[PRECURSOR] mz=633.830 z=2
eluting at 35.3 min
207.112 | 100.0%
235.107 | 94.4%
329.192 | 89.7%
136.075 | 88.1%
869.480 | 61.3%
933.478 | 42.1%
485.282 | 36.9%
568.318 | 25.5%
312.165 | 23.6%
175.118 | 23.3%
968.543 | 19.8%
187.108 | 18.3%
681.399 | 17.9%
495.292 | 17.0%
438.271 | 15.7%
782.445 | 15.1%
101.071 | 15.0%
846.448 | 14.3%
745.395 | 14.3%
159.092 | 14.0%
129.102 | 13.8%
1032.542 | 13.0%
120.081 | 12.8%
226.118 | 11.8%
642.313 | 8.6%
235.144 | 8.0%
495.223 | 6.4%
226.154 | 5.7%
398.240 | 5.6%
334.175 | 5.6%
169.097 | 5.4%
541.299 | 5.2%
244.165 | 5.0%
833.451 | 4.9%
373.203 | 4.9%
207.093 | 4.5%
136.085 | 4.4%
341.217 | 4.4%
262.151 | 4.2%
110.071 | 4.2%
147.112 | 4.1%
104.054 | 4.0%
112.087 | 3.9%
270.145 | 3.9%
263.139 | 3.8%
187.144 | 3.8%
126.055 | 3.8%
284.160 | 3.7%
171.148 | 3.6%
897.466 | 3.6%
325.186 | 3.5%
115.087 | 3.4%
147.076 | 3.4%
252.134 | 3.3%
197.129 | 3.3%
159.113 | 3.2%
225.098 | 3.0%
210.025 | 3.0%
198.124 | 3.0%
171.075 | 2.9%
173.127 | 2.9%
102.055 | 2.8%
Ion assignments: immonium M at 104.054, immonium R-NH3 at 112.087, immonium Y at 136.075, internal VS-CO at 159.113, internal VS-H2O at 169.097, y1 at 175.118, internal VS at 187.108, internal VP at 197.129, a2 at 207.112, b2 at 235.107, internal YV-CO at 235.144, internal YV at 263.139, y3-NH3 at 312.165, y3 at 329.192, b3 at 334.175, y7^2 at 373.203, y5 at 485.282, y6-CH4SO at 568.318, y7-CH4SO at 681.399, y7 at 745.395, y8-CH4SO at 782.445, y8 at 846.448, y9-CH4SO at 869.480, y9 at 933.478, y10-CH4SO at 968.543, y10 at 1032.542
Top hit: AYVSTLM[Oxidation]GVPGR, confident
Calculated monoisotopic mass: 1265.6438 Da
Bond coverage: 7 of 11
Taxon: Homo sapiens
Stretches of unproven order: A1-Y2, L6-M7, G8-V9, P10-G11

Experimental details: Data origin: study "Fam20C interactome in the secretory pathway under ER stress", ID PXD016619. Taxon: Homo sapiens. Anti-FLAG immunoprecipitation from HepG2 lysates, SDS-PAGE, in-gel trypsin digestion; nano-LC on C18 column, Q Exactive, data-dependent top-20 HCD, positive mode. The peptides come from proteins digested with trypsin. Mass spectrometer: Q Exactive. Fragmentation method: HCD.